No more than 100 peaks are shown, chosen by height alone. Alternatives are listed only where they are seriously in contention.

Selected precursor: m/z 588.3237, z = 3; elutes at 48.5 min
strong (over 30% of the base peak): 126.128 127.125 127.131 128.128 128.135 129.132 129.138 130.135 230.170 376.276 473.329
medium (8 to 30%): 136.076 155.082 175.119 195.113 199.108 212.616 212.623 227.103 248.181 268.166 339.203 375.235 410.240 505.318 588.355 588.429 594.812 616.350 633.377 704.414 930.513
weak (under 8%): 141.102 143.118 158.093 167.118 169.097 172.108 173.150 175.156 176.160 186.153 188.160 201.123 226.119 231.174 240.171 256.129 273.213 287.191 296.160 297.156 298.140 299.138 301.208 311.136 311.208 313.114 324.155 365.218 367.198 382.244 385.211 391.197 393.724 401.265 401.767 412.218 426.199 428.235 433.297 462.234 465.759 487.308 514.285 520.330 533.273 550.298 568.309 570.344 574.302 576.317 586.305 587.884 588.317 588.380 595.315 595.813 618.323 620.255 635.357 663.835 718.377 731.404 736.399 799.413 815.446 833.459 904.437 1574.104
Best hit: PGLAAASPAPPEAQEK(+229.16) (almost certain)
Modifications: a TMT 6/10/11-plex tag on K16
Molecular formula: C75[13C]4H128N19[15N]O25
Theoretical neutral mass: 1761.9464 Da
Precursor mass error: +1.6 ppm
Intensity explained: 67%
Bonds covered: 12 of 15
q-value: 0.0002
Species: Mus musculus
Measured neutral mass: 1761.949 Da
Marked peaks:
| m/z | ion |
|---|---|
| 126.128 | reporter ion |
| 127.125 | reporter ion |
| 127.131 | reporter ion |
| 128.128 | reporter ion |
| 128.135 | reporter ion |
| 129.132 | reporter ion |
| 129.138 | reporter ion |
| 130.135 | reporter ion |
| 155.082 | b2 |
| 230.170 | tag ion |
| 231.174 | tag ion iso1 |
| 240.171 | a3 |
| 256.129 | int. ASP |
| 268.166 | b3 |
| 298.140 | int. PEA |
| 311.208 | a4 |
| 324.155 | int. PPE |
| 339.203 | b4 |
| 376.276 | y1 |
| 382.244 | a5 |
| 410.240 | b5 |
| 426.199 | int. PEAQ |
| 465.759 | y6²⁺ |
| 487.308 | y2-H2O |
| 505.318 | y2 |
| 514.285 | y7²⁺ |
| 550.298 | b7-H2O |
| 568.309 | b7 |
| 616.350 | y3-NH3 |
| 633.377 | y3 |
| 704.414 | y4 |
| 736.399 | b9 |
| 815.446 | b10-H2O |
| 833.459 | b10 |
| 930.513 | b11 |

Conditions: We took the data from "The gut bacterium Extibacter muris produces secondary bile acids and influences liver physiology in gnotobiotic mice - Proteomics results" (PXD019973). The sample is from Mus musculus. The sample: material: liver. Digest: trypsin. Instrument of acquisition: Q Exactive HF.